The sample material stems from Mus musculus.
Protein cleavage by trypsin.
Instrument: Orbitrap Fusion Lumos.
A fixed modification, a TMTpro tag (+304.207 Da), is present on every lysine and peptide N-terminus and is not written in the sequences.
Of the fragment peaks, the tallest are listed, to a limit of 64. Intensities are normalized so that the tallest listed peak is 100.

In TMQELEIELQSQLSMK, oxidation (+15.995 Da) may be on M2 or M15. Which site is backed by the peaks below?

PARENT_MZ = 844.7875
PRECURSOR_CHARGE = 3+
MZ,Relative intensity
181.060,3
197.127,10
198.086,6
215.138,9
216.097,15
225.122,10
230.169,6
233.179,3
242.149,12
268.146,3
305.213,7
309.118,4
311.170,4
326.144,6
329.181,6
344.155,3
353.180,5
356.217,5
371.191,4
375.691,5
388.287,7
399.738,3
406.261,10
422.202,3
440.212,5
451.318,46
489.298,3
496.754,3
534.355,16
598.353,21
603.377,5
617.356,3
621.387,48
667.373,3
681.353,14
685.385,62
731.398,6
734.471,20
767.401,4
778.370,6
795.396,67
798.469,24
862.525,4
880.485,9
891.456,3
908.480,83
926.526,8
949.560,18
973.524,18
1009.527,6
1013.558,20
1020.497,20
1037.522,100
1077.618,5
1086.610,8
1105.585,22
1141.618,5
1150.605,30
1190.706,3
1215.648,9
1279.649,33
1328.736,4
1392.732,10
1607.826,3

The location is M15: TMQELEIELQSQLSM(ox)K. Putting the modification on M15 matches y2 at 598.353, y3 at 685.385 and y4 at 798.469; putting it on M2 does not.

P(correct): 0.99
Ion assignments: y1 at 451.318, y2 at 598.353, y3 at 685.385, y4 at 798.469, y4++ at 399.738, y5 at 926.526, y6 at 1013.558, y7 at 1141.618, b1 at 406.261, y2-CH4SO at 534.355, y3-CH4SO at 621.387, y3-H2O at 667.373, y4-CH4SO at 734.471, y5-CH4SO at 862.525, y6-CH4SO at 949.560, y7-CH4SO at 1077.618, y8-CH4SO at 1190.706, int(LQS-H2O) at 311.170, int(QSQ-H2O) at 326.144, int(LQS) at 329.181, int(QSQ) at 344.155, int(QEL-H2O) at 353.180, int(LEI) at 356.217, int(QEL) at 371.191, cleaved tag at 305.213